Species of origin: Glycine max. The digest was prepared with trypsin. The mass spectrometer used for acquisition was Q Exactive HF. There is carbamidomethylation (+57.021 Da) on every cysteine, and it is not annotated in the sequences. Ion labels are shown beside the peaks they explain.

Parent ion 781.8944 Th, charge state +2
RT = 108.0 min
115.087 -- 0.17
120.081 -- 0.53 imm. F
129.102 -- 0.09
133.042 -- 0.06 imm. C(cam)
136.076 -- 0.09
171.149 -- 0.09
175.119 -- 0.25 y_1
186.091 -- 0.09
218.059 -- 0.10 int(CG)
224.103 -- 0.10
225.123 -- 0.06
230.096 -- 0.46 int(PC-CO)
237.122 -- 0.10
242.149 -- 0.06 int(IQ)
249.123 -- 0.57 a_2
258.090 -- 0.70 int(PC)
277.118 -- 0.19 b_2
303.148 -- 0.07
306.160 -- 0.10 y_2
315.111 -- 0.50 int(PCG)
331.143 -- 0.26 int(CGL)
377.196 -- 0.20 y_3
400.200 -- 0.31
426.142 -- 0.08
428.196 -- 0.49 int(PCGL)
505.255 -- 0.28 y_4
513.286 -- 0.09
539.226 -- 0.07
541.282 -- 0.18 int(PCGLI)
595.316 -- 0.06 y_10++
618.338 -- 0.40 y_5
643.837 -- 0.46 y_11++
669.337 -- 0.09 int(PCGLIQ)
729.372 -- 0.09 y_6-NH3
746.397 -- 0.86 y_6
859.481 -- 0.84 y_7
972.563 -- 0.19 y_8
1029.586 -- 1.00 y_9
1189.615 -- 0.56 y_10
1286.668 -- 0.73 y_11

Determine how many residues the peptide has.
Peptide length = 13 residues.

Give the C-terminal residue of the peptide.
The residue is arginine (R).

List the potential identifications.
FEPCGLIQLQAMR
Reliability: 99%

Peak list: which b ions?
b2.

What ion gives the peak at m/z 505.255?
The annotation at m/z 505.255 is y_4, which stands for the last 4 residues (QAMR), charge 1+.